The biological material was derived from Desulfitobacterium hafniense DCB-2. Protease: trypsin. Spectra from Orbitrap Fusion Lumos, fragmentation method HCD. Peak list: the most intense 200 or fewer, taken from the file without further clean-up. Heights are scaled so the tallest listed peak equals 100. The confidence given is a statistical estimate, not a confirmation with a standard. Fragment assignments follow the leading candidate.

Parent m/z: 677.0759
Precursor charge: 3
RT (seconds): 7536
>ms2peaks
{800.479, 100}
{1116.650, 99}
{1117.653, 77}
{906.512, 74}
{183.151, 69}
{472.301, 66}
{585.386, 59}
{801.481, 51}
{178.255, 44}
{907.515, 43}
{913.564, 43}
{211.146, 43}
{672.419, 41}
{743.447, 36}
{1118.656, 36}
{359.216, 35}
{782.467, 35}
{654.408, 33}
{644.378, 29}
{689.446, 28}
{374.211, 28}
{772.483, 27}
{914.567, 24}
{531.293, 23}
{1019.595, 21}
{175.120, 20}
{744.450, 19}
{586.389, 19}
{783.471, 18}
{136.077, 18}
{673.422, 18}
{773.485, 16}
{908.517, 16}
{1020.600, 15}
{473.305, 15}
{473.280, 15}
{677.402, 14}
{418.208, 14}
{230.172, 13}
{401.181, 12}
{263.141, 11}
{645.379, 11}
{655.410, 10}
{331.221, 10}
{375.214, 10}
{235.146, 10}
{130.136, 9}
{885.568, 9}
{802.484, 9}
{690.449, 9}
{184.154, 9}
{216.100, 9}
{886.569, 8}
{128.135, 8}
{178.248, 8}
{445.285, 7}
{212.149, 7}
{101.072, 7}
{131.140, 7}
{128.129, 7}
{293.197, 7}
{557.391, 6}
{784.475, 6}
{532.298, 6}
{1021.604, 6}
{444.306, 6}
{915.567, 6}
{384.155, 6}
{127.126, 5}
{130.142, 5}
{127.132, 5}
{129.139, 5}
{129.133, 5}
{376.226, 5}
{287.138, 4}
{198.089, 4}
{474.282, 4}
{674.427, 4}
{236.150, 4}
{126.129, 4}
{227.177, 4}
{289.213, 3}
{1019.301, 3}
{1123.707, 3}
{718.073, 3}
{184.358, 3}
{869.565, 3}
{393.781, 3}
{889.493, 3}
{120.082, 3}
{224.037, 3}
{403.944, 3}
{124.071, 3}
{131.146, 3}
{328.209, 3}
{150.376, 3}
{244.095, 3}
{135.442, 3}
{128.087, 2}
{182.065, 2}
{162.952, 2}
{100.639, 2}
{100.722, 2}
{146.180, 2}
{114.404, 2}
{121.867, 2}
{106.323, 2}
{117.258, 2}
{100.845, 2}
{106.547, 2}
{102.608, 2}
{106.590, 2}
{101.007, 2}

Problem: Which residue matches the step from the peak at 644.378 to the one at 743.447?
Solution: The interval measures 99.069 and matches valine (V), residue mass 99.068.

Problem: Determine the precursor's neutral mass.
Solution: Mass (neutral) 2028.206 Da, computed as (m/z − 1.00728) × 3.

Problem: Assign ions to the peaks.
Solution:
175.120	y1 +R
418.208	y3 +NE
531.293	y4 +L
644.378	y5 +I
743.447	y6 +V
906.512	y7 +Y
1019.595	y8 +I
1116.650	y9 +P
359.216	b1 +(tmt)-E
472.301	b2 +L
585.386	b3 +L
672.419	b4 +S
800.479	b5 +Q
913.564	b6 +I
1123.707	b8 +PI
287.138	y2-NH3
401.181	y3-NH3
889.493	y7-NH3
654.408	b4-H2O
782.467	b5-H2O
331.221	a1
444.306	a2
557.391	a3
772.483	a5
885.568	a6
183.151	internal IP-CO
198.089	internal SQ-H2O
211.146	internal IP
216.100	internal SQ
227.177	internal LL
235.146	internal YV-CO
244.095	internal NE
263.141	internal YV
374.211	internal PIY
376.226	internal IYV
473.280	internal PIYV
101.072	immonium Q
136.077	immonium Y
230.172	tag ion
126.129	tag reporter
127.126	tag reporter
127.132	tag reporter
128.129	tag reporter
128.135	tag reporter
129.133	tag reporter
129.139	tag reporter
130.136	tag reporter
130.142	tag reporter
131.140	tag reporter
131.146	tag reporter
184.154	internal IP-CO M+1
212.149	internal IP M+1
236.150	internal YV-CO M+1
375.214	internal PIY M+1
473.305	b2 M+1
474.282	internal PIYV M+1
532.298	y4 M+1
586.389	b3 M+1
645.379	y5 M+1
655.410	b4-H2O M+1
673.422	b4 M+1
674.427	b4 M+2
744.450	y6 M+1
773.485	a5 M+1
783.471	b5-H2O M+1
784.475	b5-H2O M+2
801.481	b5 M+1
802.484	b5 M+2
886.569	a6 M+1
907.515	y7 M+1
908.517	y7 M+2
914.567	b6 M+1
915.567	b6 M+2
1020.600	y8 M+1
1021.604	y8 M+2
1117.653	y9 M+1
1118.656	y9 M+2

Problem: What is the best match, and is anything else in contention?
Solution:
1. (tmt)-ELLSQIPIYVILNER 99%